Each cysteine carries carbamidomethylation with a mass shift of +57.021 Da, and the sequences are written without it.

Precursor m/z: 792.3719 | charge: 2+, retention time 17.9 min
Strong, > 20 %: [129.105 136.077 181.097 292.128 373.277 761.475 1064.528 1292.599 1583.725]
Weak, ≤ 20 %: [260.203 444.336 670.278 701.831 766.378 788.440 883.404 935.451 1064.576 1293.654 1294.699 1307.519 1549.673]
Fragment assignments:
ion	m/z
y2	260.203
y3	373.277
y7	788.440
y8	935.451
y9	1064.528
y11	1292.599
b2	292.128
y12-18^2+	701.831
b11-17	1307.519
p	1583.725
imm(Y)	136.077
Peptide: YQNNEM(+15.99)SQEAILK (0.99)
PTMs: oxidation on M6
Molecular formula: C66H106N18O25S
Monoisotopic mass: 1582.7297 Da
Matched intensity: 61%
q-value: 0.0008
From protein: EF hand (X801_06253, A0A1S8WTZ8)
Location: 148-160
Protein's organism: Opisthorchis viverrini
Residues whose order the peaks leave open: Y1-Q2, S7-A10, L12-K13

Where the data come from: Derived from Opisthorchis viverrini. Conditions of this sample: material: 120k extracellular vesicles from adult worm excretory/secretory products; medium: RPMI 1640 with 1% glucose; extract: intravesicular cargo proteins (sonication release); fraction: gel slice 5. Proteolysis was carried out with trypsin. The instrument used was TripleTOF 6600.